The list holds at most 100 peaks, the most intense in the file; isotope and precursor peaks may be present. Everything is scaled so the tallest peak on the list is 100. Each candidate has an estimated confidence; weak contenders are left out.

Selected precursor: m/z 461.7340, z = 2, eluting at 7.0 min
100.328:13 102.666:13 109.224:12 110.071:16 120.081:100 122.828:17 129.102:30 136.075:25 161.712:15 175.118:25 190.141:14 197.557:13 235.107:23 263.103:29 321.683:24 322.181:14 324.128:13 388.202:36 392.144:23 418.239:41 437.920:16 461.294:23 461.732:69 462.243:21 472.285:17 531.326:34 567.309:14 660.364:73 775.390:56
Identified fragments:
- Imm-F, 120.081
- y1, 175.118
- a2, 235.107
- b2, 263.103
- y5-H2O 2+, 321.683
- y5-H2O 2+ isotope, 322.181
- y6 2+, 388.202
- b3, 392.144
- y3, 418.239
- p 2+, 461.732
- y4, 531.326
- y5, 660.364
- y6, 775.390
First choice: FDEIKDR
ID confidence: 0.99
Alternatives: none in contention
Monoisotopic mass: 921.4556 Da; Precursor error: -2.3 ppm; Bond coverage: 5 of 6; Protein match: Phosphate butyryltransferase (CPZ25_017115, A0A4P9CBH7); Residues: 4-10; Neutral mass: 921.453 Da; Residues the ladder does not order: K5-D6

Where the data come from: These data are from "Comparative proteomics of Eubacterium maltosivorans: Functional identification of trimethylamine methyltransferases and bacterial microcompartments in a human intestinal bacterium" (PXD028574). Source organism: Eubacterium maltosivorans. Sample details: material: cells; medium: basal medium with 2.5 g/L peptone and 2.5 g/L yeast extract; time: late exponential phase. Proteolytic enzyme: trypsin. Tandem mass spectra were obtained on Orbitrap Exploris 480 by means of HCD fragmentation.